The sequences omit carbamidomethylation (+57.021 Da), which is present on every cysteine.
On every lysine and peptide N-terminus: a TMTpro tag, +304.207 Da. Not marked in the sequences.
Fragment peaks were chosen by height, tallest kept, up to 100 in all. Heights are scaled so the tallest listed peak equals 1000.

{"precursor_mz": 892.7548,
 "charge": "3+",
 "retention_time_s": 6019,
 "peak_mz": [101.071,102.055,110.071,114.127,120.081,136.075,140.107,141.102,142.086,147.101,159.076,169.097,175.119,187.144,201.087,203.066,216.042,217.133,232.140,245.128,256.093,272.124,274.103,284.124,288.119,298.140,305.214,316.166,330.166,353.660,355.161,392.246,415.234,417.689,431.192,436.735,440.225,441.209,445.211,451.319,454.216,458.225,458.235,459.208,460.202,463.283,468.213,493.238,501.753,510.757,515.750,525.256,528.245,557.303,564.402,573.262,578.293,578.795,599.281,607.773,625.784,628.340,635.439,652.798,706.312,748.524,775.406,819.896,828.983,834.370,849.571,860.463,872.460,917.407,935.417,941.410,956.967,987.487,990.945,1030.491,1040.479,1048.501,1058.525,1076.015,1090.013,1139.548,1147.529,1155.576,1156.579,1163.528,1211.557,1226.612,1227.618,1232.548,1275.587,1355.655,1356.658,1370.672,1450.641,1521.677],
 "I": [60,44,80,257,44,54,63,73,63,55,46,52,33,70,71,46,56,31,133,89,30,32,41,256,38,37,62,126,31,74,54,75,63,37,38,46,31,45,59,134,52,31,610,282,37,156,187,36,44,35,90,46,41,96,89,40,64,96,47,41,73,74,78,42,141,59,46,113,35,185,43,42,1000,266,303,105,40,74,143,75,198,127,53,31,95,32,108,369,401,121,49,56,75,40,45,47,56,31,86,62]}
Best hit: SAY(+79.97)QTIDSAEAPADPFAVPEGR
Match probability: 99%
Formula: C108[13C]7H176N27[15N]2O42P; Precursor mass error: -0.6 ppm; Matched intensity: 66%; Cleavages seen: 19 of 21; Measured neutral mass: 2675.243 Da
Interpreted peaks: 175.12 is y1; 232.14 is y2; 458.24 is y4; 557.30 is y5; 628.34 is y6; 775.41 is y7; 872.46 is y8; 436.74 is y8^2+; 987.49 is y9; 1058.53 is y10; 1155.58 is y11; 578.29 is y11^2+; 1226.61 is y12; 1355.66 is y13; 392.25 is b1; 463.28 is b2; 706.31 is b3; 834.37 is b4; 935.42 is b5; 1048.50 is b6; 1163.53 is b7; 1450.64 is b10; 1521.68 is b11; 440.23 is y4-H2O; 441.21 is y4-NH3; 917.41 is b5-H2O; 1030.49 is b6-H2O; 1232.55 is b8-H2O; 141.10 is int(AP-CO); 159.08 is int(SA); 169.10 is int(AP); 201.09 is int(AE); 203.07 is int(DS); 217.13 is int(PF-CO); 245.13 is int(PF); 256.09 is int(DSA-H2O); 272.12 is int(AEA); 274.10 is int(DSA); 284.12 is int(PAD); 288.12 is int(SAE); 298.14 is int(EAP); 316.17 is int(PFA); 330.17 is int(TID); 355.16 is int(APAD); 415.23 is int(PFAV); 431.19 is int(ADPF); 458.23 is int(QTID); 528.25 is int(PADPF); 599.28 is int(PADPFA); 101.07 is immonium Q; 102.06 is immonium E; 120.08 is immonium F; 136.08 is immonium Y; 216.04 is immonium Y(ph); 305.21 is tag ion; 1156.58 is y11 iso1; 1227.62 is y12 iso1; 1356.66 is y13 iso1

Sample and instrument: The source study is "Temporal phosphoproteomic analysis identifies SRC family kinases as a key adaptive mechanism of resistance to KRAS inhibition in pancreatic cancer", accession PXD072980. Species of origin: Homo sapiens. Experimental condition: strain: Panc 04.03; material: pancreatic cancer cells. Digestion enzyme: trypsin. MS instrument: Orbitrap Exploris 480 | fragmentation: HCD.